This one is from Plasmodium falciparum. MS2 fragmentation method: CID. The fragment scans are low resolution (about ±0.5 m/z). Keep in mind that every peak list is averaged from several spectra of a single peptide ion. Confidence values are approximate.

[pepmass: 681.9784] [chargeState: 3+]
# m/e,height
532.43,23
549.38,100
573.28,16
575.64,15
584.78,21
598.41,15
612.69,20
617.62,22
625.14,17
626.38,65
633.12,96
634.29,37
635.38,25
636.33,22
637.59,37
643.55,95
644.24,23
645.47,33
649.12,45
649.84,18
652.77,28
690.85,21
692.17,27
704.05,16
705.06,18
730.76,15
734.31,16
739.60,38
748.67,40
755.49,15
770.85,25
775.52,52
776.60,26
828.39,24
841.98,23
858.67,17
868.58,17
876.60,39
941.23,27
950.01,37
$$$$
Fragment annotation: 549.38: y4; 775.52: y6; 876.60: y7; 645.47: y11++; 755.49: b6; 868.58: b7; 584.78: b10++; 692.17: b12++; 748.67: b13++; 828.39: b14++; 776.60: y6 iso1
Putative IDs:
1) TYS[Phospho]HSVLNDATLLC[Carbamidomethyl]QNK [0.30]
2) TY[Phospho]SHSVLNDATLLC[Carbamidomethyl]QNK [0.30]
3) T[Phospho]YSHSVLNDATLLC[Carbamidomethyl]QNK [0.15]
4) TYSHS[Phospho]VLNDATLLC[Carbamidomethyl]QNK [0.15]
The doubt is over which residue is modified.